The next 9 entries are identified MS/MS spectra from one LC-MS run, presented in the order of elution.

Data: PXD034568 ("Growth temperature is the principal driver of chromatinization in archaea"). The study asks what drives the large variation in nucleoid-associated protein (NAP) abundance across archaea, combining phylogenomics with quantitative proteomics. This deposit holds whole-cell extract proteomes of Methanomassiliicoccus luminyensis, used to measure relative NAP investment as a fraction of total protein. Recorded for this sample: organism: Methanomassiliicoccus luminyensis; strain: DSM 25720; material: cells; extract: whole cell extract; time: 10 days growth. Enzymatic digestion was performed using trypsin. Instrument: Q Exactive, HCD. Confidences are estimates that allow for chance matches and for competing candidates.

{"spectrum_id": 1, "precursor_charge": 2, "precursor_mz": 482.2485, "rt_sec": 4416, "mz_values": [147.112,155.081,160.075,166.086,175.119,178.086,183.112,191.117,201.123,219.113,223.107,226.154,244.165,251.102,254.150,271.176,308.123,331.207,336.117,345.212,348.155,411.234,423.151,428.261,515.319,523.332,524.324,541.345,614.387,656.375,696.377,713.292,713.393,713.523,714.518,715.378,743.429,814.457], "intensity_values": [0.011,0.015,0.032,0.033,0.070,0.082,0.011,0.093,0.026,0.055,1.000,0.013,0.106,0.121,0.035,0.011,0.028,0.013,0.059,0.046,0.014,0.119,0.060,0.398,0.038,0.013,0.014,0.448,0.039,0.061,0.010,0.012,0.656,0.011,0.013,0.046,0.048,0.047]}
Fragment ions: 155.081 = PG internal | 175.119 = y_1 | 223.107 = a_2 | 251.102 = b_2 | 254.150 = PGV internal | 271.176 = y_5^2 | 308.123 = b_3 | 331.207 = y_3 | 336.117 = YGD internal | 411.234 = y_4-NH3 | 423.151 = b_4 | 428.261 = y_4 | 524.324 = y_5-NH3 | 541.345 = y_5 | 656.375 = y_6 | 713.393 = y_7
ID: SYGDIPGVR
P(correct): 99%
Runners-up: none
Molecular formula: C42H66N12O14 | Share of listed intensity explained: 80% | Bonds covered: 6 of 8

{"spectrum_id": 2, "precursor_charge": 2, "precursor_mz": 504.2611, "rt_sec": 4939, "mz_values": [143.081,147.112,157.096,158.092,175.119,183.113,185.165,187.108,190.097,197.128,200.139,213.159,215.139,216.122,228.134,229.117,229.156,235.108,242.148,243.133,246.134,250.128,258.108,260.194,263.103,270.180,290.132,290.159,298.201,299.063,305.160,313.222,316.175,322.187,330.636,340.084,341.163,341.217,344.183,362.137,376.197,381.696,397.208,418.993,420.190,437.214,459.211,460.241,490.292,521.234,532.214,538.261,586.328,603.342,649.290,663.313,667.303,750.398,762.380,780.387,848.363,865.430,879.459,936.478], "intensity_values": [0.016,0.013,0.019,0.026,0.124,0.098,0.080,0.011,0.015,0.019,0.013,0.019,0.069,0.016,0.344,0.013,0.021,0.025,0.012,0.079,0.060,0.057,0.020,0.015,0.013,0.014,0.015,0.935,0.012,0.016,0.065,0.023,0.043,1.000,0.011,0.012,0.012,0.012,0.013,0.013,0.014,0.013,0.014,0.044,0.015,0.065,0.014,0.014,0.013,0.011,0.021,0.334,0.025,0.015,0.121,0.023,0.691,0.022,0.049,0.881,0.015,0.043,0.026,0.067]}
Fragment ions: 157.096 = GV internal | 158.092 = y_1-NH3 | 175.119 = y_1 | 185.165 = VL-CO internal | 200.139 = a_3 | 213.159 = VL internal | 215.139 = LE-CO internal | 228.134 = b_3 | 235.108 = DF-CO internal | 243.133 = LE internal | 263.103 = DF internal | 270.180 = GVL internal | 305.160 = y_2-NH3 | 313.222 = a_4 | 322.187 = y_2 | 341.217 = b_4 | 344.183 = LET internal | 381.696 = y_6-H2O^2 | 420.190 = y_3-NH3 | 437.214 = y_3 | 459.211 = LETD internal | 521.234 = y_4-NH3 | 538.261 = y_4 | 649.290 = y_5-H2O | 667.303 = y_5 | 762.380 = y_6-H2O | 780.387 = y_6 | 879.459 = y_7 | 936.478 = y_8
ID: AGVLETDFR
P(correct): 99%
Runners-up: none
Molecular formula: C44H70N12O15 | Share of listed intensity explained: 71% | Bonds covered: 8 of 8 | Protein match: Ketol-acid reductoisomerase (NADP(+)) (ilvC, R9T4F9)

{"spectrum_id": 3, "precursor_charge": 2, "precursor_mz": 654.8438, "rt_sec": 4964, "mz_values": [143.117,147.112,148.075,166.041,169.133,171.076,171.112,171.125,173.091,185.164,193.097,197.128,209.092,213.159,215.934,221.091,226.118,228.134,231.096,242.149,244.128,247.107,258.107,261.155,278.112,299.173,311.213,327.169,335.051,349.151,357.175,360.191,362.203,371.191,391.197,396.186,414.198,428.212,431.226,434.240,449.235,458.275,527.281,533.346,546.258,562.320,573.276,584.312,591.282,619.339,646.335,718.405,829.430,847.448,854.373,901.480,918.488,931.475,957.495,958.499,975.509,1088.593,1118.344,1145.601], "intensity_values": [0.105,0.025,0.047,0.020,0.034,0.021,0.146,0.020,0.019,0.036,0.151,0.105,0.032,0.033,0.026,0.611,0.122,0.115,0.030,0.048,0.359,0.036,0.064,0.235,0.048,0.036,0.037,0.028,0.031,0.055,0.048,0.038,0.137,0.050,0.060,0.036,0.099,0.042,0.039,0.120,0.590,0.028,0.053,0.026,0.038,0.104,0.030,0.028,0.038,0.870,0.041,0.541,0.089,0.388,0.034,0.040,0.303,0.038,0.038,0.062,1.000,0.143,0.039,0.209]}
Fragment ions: 143.117 = GL-CO internal | 147.112 = y_1 | 171.112 = GL internal | 193.097 = a_2 | 221.091 = b_2 | 228.134 = GLG internal | 242.149 = LGA internal | 244.128 = y_2-NH3 | 258.107 = GAE internal | 261.155 = y_2 | 299.173 = GLGA internal | 357.175 = GAEV internal | 362.203 = y_3 | 371.191 = LGAE internal | 391.197 = b_4 | 431.226 = y_4-H2O | 449.235 = y_4 | 562.320 = y_5 | 591.282 = b_6 | 619.339 = y_6 | 646.335 = precursor-NH3^2 | 718.405 = y_7 | 847.448 = y_8 | 918.488 = y_9 | 957.495 = y_10-H2O | 975.509 = y_10 | 1088.593 = y_11
ID: YGLGAEVGISTNK
P(correct): 99%
Runners-up: none
Molecular formula: C57H93N15O20 | Share of listed intensity explained: 77% | Bonds covered: 11 of 12

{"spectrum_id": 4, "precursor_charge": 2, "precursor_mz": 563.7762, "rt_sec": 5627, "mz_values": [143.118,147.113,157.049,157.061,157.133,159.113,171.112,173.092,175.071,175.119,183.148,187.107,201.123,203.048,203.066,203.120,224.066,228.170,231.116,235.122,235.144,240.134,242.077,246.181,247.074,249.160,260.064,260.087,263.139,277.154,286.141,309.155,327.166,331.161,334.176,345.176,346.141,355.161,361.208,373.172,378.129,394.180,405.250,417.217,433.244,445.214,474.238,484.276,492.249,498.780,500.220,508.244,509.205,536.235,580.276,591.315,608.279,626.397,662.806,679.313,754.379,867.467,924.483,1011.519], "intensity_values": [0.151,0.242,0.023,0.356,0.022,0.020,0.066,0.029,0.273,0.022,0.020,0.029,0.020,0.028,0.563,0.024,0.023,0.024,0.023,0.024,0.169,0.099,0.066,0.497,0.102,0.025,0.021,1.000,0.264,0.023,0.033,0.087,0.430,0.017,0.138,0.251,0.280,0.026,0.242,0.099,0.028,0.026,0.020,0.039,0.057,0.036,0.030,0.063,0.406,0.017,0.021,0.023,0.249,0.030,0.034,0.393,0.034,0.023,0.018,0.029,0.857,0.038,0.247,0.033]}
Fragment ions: 143.118 = GL-CO internal | 147.113 = y_1 | 171.112 = GL internal | 175.071 = a_2 | 203.066 = b_2 | 203.120 = VM-CO internal | 228.170 = y_2-H2O | 231.116 = VM internal | 235.144 = YV-CO internal | 242.077 = b_3-H2O | 246.181 = y_2 | 247.074 = MD internal | 249.160 = LY-CO internal | 260.087 = b_3 | 263.139 = YV internal | 277.154 = LY internal | 286.141 = DGL internal | 334.176 = GLY internal | 345.176 = a_4 | 346.141 = VMD internal | 355.161 = b_4-H2O | 361.208 = y_3 | 373.172 = b_4 | 394.180 = YVM internal | 433.244 = GLYV internal | 445.214 = VMDV internal | 474.238 = y_4-H2O | 492.249 = y_4 | 509.205 = YVMD internal | 536.235 = b_5 | 591.315 = y_5 | 754.379 = y_6 | 867.467 = y_7 | 924.483 = y_8
ID: SDGLYVMDVK
P(correct): 99%
Runners-up: none
Molecular formula: C49H79N11O17S | Share of listed intensity explained: 81% | Bonds covered: 8 of 9 | Protein match: Small ribosomal subunit protein uS2 (rps2P, R9T493)

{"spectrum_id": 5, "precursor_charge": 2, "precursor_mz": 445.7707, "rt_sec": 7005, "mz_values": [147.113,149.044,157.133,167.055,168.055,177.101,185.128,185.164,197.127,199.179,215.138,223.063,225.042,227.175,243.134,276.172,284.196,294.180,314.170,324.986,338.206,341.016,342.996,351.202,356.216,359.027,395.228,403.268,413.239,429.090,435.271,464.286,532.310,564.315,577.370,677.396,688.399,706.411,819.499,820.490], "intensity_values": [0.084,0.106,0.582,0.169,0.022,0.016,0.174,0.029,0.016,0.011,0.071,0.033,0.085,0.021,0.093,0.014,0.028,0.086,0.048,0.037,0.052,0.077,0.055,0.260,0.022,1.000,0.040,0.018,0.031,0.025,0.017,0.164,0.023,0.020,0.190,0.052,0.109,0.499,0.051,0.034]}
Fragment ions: 147.113 = y_1 | 157.133 = a_2 | 185.128 = b_2 | 199.179 = LL-CO internal | 215.138 = LE-CO internal | 227.175 = LL internal | 243.134 = LE internal | 276.172 = y_2-H2O | 284.196 = LLG internal | 294.180 = y_2 | 314.170 = b_3 | 338.206 = LEL-H2O internal | 351.202 = y_3 | 356.216 = LEL internal | 413.239 = ELLG internal | 464.286 = y_4 | 577.370 = y_5 | 688.399 = y_6-H2O | 706.411 = y_6 | 819.499 = y_7
ID: ALELLGFK
P(correct): 99%
Runners-up: none
Molecular formula: C43H71N9O11 | Share of listed intensity explained: 58% | Bonds covered: 7 of 7

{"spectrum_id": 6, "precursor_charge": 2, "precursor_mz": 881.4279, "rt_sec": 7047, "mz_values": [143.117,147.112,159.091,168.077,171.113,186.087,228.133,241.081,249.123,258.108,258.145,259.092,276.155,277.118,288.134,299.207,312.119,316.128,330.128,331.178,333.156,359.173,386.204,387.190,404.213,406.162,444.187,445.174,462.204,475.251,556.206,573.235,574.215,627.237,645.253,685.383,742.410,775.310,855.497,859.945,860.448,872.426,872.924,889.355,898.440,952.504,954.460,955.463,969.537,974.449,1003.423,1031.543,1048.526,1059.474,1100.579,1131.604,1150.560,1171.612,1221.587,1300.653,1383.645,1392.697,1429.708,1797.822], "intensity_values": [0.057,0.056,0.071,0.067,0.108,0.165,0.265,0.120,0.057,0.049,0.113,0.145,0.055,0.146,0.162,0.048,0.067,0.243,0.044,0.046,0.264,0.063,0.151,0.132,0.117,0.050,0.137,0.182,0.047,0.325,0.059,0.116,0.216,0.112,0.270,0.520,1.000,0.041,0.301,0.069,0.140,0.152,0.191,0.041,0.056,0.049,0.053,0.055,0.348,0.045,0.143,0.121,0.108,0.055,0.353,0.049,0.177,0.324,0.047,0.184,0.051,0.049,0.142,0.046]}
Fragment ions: 143.117 = LG-CO internal | 147.112 = y_1 | 168.077 = b_2-H2O | 171.113 = LG internal | 186.087 = b_2 | 228.133 = NL internal | 241.081 = EE-H2O internal | 249.123 = FE-CO internal | 258.108 = QE internal | 258.145 = y_2-H2O | 259.092 = EE internal | 276.155 = y_2 | 277.118 = FE internal | 312.119 = EEA-H2O internal | 316.128 = b_3-NH3 | 330.128 = EEA internal | 333.156 = b_3 | 359.173 = MNL internal | 386.204 = y_3-H2O | 387.190 = y_3-NH3 | 404.213 = y_3 | 406.162 = FEE internal | 444.187 = b_4-H2O | 445.174 = b_4-NH3 | 462.204 = b_4 | 475.251 = y_4 | 573.235 = b_5-H2O | 574.215 = b_5-NH3 | 645.253 = b_6-NH3 | 685.383 = y_6 | 742.410 = y_7 | 775.310 = b_7-H2O | 855.497 = y_8 | 872.426 = precursor-H2O^2 | 872.924 = precursor-NH3^2 | 889.355 = b_8-H2O | 952.504 = y_9-NH3 | 969.537 = y_9 | 1003.423 = b_9-NH3 | 1100.579 = y_10 | 1171.612 = y_11 | 1300.653 = y_12 | 1429.708 = y_13
ID: QGFEEAMNLGPLAQEK
P(correct): 99%
Runners-up: none
Molecular formula: C76H120N20O26S | Share of listed intensity explained: 82% | Bonds covered: 13 of 15 | Protein match: Elongation factor 2 (fusA, A0A8J8TED6)

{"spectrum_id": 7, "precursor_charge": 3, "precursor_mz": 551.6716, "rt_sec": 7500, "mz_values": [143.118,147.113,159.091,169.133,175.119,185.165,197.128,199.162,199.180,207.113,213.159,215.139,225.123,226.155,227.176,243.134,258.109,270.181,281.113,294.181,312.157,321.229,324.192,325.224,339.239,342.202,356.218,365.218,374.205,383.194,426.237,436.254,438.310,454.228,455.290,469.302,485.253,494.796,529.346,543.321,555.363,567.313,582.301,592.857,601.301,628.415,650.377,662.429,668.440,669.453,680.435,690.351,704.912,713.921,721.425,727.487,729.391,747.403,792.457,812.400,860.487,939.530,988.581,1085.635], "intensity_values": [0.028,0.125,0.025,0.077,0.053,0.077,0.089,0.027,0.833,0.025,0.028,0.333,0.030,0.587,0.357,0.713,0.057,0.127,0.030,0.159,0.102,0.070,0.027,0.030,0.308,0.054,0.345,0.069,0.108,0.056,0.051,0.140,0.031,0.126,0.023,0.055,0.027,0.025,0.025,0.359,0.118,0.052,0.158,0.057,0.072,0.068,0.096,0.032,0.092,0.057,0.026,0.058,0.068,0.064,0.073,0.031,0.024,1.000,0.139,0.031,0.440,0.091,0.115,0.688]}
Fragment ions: 147.113 = y_1 | 169.133 = VP-CO internal | 185.165 = LV-CO internal | 197.128 = VP internal | 199.180 = a_2 | 213.159 = LV internal | 215.139 = LE-CO internal | 225.123 = LE-H2O internal | 226.155 = PK internal | 227.176 = b_2 | 243.134 = LE internal | 258.109 = DAA internal | 294.181 = y_2 | 312.157 = PVD internal | 324.192 = ELV-H2O internal | 325.224 = VPK internal | 339.239 = PKL internal | 342.202 = ELV internal | 356.218 = b_3 | 365.218 = y_3 | 374.205 = y_7^2 | 383.194 = PVDA internal | 436.254 = y_4 | 438.310 = LVPK internal | 454.228 = PVDAA internal | 469.302 = b_4 | 494.796 = y_9^2 | 543.321 = y_10^2 | 592.857 = y_11^2 | 601.301 = PVDAAF internal | 704.912 = y_13-H2O^2 | 713.921 = y_13^2 | 729.391 = y_7-H2O | 747.403 = y_7 | 860.487 = y_8 | 988.581 = y_9 | 1085.635 = y_10
ID: LLELVPKLPVDAAFK
P(correct): 99%
Runners-up: none
Molecular formula: C80H133N17O20 | Share of listed intensity explained: 83% | Bonds covered: 11 of 14

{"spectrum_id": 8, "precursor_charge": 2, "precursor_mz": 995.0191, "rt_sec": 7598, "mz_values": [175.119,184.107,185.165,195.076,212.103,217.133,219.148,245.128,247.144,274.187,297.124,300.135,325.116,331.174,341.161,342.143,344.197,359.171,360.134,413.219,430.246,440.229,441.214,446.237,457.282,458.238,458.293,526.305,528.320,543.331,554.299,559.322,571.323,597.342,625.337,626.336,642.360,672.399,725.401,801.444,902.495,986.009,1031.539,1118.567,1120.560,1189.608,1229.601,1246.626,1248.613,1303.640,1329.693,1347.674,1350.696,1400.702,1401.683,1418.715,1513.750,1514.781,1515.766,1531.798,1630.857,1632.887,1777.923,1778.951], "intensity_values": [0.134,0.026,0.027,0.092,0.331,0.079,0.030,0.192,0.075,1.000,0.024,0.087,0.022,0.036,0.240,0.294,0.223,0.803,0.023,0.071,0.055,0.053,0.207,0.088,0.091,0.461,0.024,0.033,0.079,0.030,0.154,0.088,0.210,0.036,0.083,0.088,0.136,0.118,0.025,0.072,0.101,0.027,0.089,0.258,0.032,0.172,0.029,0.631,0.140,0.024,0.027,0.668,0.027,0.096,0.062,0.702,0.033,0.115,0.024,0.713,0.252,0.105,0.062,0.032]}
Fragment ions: 175.119 = y_1 | 184.107 = a_2 | 195.076 = b_2-NH3 | 212.103 = b_2 | 217.133 = PF-CO internal | 219.148 = FV-CO internal | 245.128 = PF internal | 247.144 = FV internal | 274.187 = y_2 | 331.174 = a_3 | 341.161 = b_3-H2O | 342.143 = b_3-NH3 | 344.197 = PFV internal | 359.171 = b_3 | 430.246 = a_4 | 440.229 = b_4-H2O | 441.214 = b_4-NH3 | 446.237 = y_4 | 457.282 = PFVL internal | 458.238 = b_4 | 528.320 = PFVLA internal | 543.331 = a_5 | 554.299 = b_5-NH3 | 559.322 = y_5 | 571.323 = b_5 | 625.337 = b_6-NH3 | 642.360 = b_6 | 672.399 = y_6 | 725.401 = b_7-H2O | 801.444 = y_7 | 902.495 = y_8 | 986.009 = precursor-H2O^2 | 1031.539 = y_9 | 1118.567 = y_10 | 1189.608 = y_11 | 1229.601 = y_12-NH3 | 1246.626 = y_12 | 1347.674 = y_13 | 1400.702 = y_14-H2O | 1401.683 = y_14-NH3 | 1418.715 = y_14 | 1514.781 = y_15-NH3 | 1531.798 = y_15 | 1630.857 = y_16 | 1777.923 = y_17
ID: NPFVLATGASETEILGDVR
P(correct): 98%
Runners-up: none
Molecular formula: C87H141N23O30 | Share of listed intensity explained: 92% | Bonds covered: 16 of 18

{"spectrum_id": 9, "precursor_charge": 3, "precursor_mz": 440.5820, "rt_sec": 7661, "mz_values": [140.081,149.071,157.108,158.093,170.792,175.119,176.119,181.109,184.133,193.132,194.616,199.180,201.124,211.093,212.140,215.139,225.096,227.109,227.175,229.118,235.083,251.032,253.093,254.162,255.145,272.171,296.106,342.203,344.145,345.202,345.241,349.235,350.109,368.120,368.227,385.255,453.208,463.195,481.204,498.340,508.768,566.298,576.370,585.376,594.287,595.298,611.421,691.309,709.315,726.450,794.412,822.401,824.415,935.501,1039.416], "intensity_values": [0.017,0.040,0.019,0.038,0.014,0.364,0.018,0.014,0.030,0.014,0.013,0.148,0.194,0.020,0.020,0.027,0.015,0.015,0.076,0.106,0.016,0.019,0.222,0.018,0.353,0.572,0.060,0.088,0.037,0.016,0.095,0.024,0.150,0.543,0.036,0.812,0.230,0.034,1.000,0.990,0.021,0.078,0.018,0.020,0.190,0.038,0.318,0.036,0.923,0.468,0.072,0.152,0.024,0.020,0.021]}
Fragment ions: 157.108 = y_1-H2O | 158.093 = y_1-NH3 | 175.119 = y_1 | 193.132 = y_3^2 | 199.180 = LI-CO internal | 201.124 = DL-CO internal | 225.096 = a_2 | 227.175 = LI internal | 229.118 = DL internal | 235.083 = b_2-H2O | 253.093 = b_2 | 254.162 = y_2-H2O | 255.145 = y_2-NH3 | 272.171 = y_2 | 342.203 = DLI internal | 344.145 = DDL internal | 350.109 = b_3-H2O | 368.120 = b_3 | 368.227 = y_3-NH3 | 385.255 = y_3 | 453.208 = a_4 | 463.195 = b_4-H2O | 481.204 = b_4 | 498.340 = y_4 | 594.287 = b_5 | 611.421 = y_5 | 691.309 = b_6-H2O | 709.315 = b_6 | 726.450 = y_6 | 822.401 = b_7
ID: HDDLIDLIIPR
P(correct): 99%
Runners-up: none
Molecular formula: C59H98N16O18 | Share of listed intensity explained: 92% | Bonds covered: 9 of 10